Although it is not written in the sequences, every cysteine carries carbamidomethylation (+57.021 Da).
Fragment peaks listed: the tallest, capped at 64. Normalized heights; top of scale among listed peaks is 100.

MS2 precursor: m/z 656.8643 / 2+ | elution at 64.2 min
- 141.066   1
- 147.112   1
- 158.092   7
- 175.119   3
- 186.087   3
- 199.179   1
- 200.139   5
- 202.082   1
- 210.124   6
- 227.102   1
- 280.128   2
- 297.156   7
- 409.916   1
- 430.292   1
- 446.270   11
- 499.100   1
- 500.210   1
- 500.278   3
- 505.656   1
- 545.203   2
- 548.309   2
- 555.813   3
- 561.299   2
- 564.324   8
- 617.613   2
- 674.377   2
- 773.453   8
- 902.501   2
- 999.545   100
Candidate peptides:
* NAKPEVLDSIAR [0.99]
Calculated mass: 1311.7147 Da
Precursor error: -0.5 ppm
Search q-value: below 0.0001
Measured neutral mass: 1311.714 Da
What each peak is: a2+ 158.092 | y1+ 175.119 | b2+ 186.087 | int AK 200.139 | int PE 227.102 | b3-NH3+ 297.156 | y4+ 446.270 | y9++ 500.278 | y10-NH3++ 555.813 | y5+ 561.299 | y10++ 564.324 | y6+ 674.377 | y7+ 773.453 | y8+ 902.501 | y9+ 999.545

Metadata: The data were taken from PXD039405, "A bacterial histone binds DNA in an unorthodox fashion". Experimental condition: organism: Bdellovibrio bacteriovorus; material: cells; extract: whole cell extract; method: Q Exactive, HCD, 120 min gradient. The sample was digested using trypsin. Fragmentation was carried out by HCD.